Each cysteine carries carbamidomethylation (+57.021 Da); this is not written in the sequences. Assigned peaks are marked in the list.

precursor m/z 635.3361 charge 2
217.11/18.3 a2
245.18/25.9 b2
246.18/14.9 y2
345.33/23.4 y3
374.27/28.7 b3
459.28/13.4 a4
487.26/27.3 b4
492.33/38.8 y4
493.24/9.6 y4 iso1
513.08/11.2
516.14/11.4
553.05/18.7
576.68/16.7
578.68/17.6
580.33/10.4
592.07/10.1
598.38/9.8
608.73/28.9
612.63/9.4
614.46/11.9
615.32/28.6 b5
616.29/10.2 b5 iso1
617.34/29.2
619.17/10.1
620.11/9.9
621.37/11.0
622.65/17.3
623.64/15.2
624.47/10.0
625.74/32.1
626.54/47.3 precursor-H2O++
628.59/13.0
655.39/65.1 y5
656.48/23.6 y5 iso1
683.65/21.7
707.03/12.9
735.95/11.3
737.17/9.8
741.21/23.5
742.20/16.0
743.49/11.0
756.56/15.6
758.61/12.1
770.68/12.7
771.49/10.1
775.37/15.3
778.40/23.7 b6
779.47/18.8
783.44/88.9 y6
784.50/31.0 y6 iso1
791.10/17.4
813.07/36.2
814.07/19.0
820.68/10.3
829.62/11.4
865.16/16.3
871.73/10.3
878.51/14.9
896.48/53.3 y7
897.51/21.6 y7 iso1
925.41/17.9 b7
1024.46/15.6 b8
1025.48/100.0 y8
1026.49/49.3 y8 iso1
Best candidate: LMEIQYFVAR
Estimated confidence: firm
Runners-up: -
Modifications: none; Calculated monoisotopic mass: 1268.6587 Da; Precursor error: -0.9 ppm; Bonds covered: 7 of 9; Neutral mass: 1268.658 Da; Residues whose order the peaks leave open: L1-M2, A9-R10

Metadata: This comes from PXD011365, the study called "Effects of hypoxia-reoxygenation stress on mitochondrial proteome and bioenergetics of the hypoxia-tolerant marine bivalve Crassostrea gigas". The material is from Magallana gigas. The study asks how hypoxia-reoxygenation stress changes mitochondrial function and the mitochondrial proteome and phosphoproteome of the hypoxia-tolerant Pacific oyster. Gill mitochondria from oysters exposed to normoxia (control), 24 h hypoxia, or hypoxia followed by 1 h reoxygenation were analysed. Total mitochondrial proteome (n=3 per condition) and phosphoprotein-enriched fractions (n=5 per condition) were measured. The sample: material: gill mitochondria; extract: phosphoprotein-enriched mitochondrial proteins. The proteins underwent trypsin digestion. Fragment tolerance: 0.5 m/z.